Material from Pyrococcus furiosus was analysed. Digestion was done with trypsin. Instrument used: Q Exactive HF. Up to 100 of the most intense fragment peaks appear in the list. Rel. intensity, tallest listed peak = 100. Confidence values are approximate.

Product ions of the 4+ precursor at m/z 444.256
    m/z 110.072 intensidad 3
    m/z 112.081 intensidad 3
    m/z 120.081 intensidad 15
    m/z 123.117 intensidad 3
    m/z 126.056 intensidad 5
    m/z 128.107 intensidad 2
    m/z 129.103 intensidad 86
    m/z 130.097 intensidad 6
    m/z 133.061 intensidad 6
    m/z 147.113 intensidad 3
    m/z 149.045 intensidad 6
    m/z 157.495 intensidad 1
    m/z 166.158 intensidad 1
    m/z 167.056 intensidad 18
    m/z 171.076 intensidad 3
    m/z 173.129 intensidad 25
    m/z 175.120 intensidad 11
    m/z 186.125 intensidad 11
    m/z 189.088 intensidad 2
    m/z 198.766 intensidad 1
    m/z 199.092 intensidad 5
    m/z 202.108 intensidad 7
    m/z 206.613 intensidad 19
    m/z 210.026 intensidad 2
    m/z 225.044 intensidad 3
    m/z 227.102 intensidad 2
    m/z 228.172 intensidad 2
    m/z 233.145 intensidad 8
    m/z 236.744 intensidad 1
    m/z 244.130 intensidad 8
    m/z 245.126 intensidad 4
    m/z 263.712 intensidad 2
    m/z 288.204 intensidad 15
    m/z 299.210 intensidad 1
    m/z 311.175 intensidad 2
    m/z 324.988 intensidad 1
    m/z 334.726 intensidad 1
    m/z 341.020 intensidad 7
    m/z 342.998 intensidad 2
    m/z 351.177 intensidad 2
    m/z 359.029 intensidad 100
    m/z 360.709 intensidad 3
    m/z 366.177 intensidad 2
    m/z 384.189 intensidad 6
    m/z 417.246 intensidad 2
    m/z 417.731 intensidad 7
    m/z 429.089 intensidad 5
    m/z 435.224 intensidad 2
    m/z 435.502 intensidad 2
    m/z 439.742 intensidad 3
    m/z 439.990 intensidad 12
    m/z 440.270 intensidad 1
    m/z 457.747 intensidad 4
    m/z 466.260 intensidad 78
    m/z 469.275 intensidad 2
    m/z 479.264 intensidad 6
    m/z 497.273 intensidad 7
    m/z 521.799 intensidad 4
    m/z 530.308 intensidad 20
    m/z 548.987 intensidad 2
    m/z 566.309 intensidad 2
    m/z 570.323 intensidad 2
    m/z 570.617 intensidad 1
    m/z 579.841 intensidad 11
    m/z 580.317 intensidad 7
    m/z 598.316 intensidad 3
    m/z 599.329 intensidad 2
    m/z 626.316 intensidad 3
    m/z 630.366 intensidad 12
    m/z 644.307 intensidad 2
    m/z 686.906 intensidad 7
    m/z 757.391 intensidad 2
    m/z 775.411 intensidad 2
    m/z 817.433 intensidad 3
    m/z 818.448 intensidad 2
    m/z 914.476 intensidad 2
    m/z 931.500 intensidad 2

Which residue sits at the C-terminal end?
The residue is arginine (R).

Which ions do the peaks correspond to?
y1: 175.12
y2: 288.20
y3: 417.25
y5^2: 360.71
y6^2: 417.73
y7: 931.50
y7^2: 466.26
y7^3: 311.18
y8^2: 530.31
y9^2: 579.84
y10^2: 630.37
y11^2: 686.91
y14^3: 548.99
y6-NH3: 817.43
y7-NH3: 914.48
y7-NH3^2: 457.75
y8-NH3^2: 521.80
b4-H2O: 384.19
b5-H2O: 497.27
b6-H2O: 598.32
a2: 189.09
internal GKL: 299.21
imm F: 120.08

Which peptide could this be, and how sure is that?
ESGKLTVKPNFRELR 0.99

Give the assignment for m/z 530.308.
Ion: y8^2. m/z: 530.308. Corresponds to the last 8 residues (KPNFRELR), charge 2+.

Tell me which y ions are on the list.
y1, y2, y3, y5, y6, y7, y8, y9, y10, y11 and y14.

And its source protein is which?
Uncharacterized protein (PFDSM3638_02810, A0A5C0XNQ3), residues 219 to 233.

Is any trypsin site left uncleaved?
2, after K4 and R12.